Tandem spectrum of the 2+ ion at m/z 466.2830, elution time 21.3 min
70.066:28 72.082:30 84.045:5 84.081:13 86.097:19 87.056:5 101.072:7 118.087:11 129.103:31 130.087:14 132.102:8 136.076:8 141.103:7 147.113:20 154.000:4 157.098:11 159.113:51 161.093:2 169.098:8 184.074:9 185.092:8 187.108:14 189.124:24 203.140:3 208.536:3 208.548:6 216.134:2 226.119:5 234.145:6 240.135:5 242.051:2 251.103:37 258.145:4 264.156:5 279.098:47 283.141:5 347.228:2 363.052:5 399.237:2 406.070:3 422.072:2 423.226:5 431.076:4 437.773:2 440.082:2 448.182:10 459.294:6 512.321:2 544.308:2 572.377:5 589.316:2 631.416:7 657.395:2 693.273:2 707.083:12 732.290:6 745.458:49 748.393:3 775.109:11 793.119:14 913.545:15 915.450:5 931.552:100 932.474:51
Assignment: SVASKALQK
Confidence in the match: 95%
Bonds covered: 6 of 8
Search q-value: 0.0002
Protein: Adenomatous polyposis coli protein 2 (APC2, O95996)
Protein positions: 1049-1057
What each peak is:
m/z 72.082: imm V
m/z 84.045: imm Q-NH3
m/z 84.081: imm K-NH3
m/z 86.097: imm L/I
m/z 101.072: imm Q
m/z 129.103: y1-H2O+
m/z 130.087: y1-NH3+
m/z 147.113: y1+
m/z 159.113: a2+
m/z 169.098: b2-H2O+
m/z 187.108: b2+
m/z 240.135: b3-H2O+
m/z 258.145: b3+
m/z 459.294: y4+
m/z 544.308: b6+
m/z 657.395: b7+
m/z 745.458: y7+

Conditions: Sample from Homo sapiens. Conditions of this sample: material: ovarian tumor tissue; clinical group: high-grade serous ovarian carcinoma; extract: MHC class I immunoprecipitated peptides (W6/32). Measurement was carried out with no protease digestion. Instrument: Q Exactive HF.